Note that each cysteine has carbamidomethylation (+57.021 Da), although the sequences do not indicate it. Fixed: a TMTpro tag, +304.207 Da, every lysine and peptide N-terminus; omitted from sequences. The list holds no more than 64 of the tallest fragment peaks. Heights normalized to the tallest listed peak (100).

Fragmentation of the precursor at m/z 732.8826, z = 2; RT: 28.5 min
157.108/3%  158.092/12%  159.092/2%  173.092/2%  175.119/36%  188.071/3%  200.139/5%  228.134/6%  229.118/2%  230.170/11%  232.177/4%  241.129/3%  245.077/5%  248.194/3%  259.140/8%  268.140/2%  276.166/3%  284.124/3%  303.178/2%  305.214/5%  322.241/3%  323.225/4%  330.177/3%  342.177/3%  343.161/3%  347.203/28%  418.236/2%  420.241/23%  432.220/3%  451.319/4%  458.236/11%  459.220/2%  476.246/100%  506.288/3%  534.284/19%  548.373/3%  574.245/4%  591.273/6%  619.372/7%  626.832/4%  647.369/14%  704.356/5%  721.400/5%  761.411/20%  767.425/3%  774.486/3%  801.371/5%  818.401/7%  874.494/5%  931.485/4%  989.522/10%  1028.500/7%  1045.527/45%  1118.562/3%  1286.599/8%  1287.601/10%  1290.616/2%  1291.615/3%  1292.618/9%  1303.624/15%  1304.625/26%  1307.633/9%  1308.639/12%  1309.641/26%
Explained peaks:
m/z 175.119: y1 +R
m/z 276.166: y2 +T
m/z 347.203: y3 +A
m/z 476.246: y4 +E
m/z 591.273: y5 +D
m/z 704.356: y6 +I
m/z 818.401: y7 +N
m/z 931.485: y8 +I
m/z 1045.527: y9 +N
m/z 420.241: b1 +D
m/z 534.284: b2 +N
m/z 647.369: b3 +I
m/z 761.411: b4 +N
m/z 874.494: b5 +I
m/z 989.522: b6 +D
m/z 1118.562: b7 +E
m/z 157.108: y1-H2O
m/z 158.092: y1-NH3
m/z 259.140: y2-NH3
m/z 330.177: y3-NH3
m/z 458.236: y4-H2O
m/z 459.220: y4-NH3
m/z 574.245: y5-NH3
m/z 801.371: y7-NH3
m/z 1028.500: y9-NH3
m/z 506.288: a2
m/z 619.372: a3
m/z 173.092: internal AT
m/z 200.139: internal NI-CO
m/z 228.134: internal NI
m/z 229.118: internal ID
m/z 245.077: internal DE
m/z 342.177: internal NIN
m/z 343.161: internal NID
m/z 305.214: tag ion
Top candidate: DNINIDEATR
Conf.: confident, 99%
Next best: none
Mass error: -2.3 ppm; Explained intensity: 69%; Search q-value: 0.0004; Neutral mass: 1463.751 Da; Order not shown by the fragments: none

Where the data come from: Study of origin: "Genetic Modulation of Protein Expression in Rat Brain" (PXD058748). Source species: Rattus norvegicus. The sample: material: whole brain. Peptides were generated by digestion with trypsin. Instrument used: Orbitrap Fusion. Fragmentation used: HCD.